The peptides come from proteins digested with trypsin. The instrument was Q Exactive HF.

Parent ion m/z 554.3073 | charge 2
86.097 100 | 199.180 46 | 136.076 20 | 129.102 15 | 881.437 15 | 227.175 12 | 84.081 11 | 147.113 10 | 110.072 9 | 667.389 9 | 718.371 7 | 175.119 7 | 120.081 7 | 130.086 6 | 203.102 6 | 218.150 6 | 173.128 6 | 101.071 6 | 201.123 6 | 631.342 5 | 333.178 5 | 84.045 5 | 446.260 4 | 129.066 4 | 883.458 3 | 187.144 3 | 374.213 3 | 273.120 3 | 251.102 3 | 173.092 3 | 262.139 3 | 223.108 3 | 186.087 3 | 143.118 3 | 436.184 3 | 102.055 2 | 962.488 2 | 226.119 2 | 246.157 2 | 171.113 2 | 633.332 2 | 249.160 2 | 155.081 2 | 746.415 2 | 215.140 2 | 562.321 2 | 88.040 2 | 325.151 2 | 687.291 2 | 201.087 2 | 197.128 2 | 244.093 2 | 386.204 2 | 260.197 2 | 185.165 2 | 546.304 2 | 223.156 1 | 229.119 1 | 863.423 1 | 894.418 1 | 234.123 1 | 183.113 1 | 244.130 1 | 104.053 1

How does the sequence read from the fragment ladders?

The precursor appears at m/z 554.3073 with charge 2+; its neutral mass is 1106.600 Da.

In the y series, reading runs from the C-terminus and begins at water plus a proton (19.018):
y1 147.113: +128.095 = K
y2 218.150: +71.037 = A
y3 333.178: +115.028 = D
y4 446.260: +113.082 = L/I
y6 631.342: +185.082 = perhaps A + N, or G + Q (order unknown)
y7 718.371: +87.029 = S
y8 881.437: +163.066 = Y
From the end of the y ladder to the whole peptide (MH+): 226.17 = maybe L/I + L/I

Partial sequence: <226.17>YS<185.082>LDAK. Each L may be isoleucine.

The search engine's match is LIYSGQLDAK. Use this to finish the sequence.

226.17 Da is LI, whose residues add up to 226.168.
185.082 Da is GQ, whose residues add up to 185.080.
Its calculated mass is 1106.597 Da, and the precursor gives 1106.600.

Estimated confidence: secure
Assigned peaks:
y1	147.113
y2	218.150
y3	333.178
y4	446.260
y6	631.342
y7	718.371
y8	881.437
b2	227.175
y1-H2O	129.102
y1-NH3	130.086
y2-NH3	201.123
y8-H2O	863.423
a2	199.180
int. GQ	186.087
int. YS-CO	223.108
int. LD	229.119
int. YS	251.102
int. SGQ	273.120
int. SGQL	386.204
int. YSGQ	436.184
Q-NH3 immonium	84.045
K-NH3 immonium	84.081
L/I immonium	86.097
D immonium	88.040
Q immonium	101.071
Y immonium	136.076